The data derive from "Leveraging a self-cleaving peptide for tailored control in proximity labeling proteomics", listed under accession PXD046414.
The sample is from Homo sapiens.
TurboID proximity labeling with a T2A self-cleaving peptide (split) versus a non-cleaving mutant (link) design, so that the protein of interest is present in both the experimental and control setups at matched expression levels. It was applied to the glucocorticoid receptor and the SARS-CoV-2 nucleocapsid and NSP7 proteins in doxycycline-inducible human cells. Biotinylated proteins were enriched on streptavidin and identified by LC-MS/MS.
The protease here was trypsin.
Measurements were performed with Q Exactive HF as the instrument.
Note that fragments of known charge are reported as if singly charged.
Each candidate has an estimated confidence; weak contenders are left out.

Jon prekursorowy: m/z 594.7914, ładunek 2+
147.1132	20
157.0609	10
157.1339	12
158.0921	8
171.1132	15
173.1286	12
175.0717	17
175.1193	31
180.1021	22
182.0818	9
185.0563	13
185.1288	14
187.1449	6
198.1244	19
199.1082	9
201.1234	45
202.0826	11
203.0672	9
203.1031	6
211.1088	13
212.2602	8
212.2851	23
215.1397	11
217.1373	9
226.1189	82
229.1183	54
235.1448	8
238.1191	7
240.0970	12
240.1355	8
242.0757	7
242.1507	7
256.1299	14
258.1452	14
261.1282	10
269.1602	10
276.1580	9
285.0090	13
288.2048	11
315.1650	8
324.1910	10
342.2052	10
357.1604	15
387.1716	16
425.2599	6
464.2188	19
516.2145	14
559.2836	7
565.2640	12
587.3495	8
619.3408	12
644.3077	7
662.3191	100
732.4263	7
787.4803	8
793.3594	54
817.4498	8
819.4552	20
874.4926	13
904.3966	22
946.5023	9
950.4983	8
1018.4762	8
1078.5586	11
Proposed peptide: AVPQMPTGMEK
Conf.: very strong, 99%
PTMs: none; Calculated monoisotopic mass: 1187.5679 Da; Error: +0.3 ppm; Bonds covered: 7 of 10; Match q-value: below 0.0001
What each peak is:
* 147.1132 = y1
* 171.1132 = b2
* 238.1191 = internal PTG-H2O
* 256.1299 = internal PTG
* 258.1452 = y2-H2O
* 276.1580 = y2
* 357.1604 = internal PQM
* 387.1716 = internal MPTG
* 464.2188 = y4
* 516.2145 = internal PTGME
* 565.2640 = y5
* 644.3077 = y6-H2O
* 662.3191 = y6
* 793.3594 = y7
* 904.3966 = y8-NH3
* 1018.4762 = y9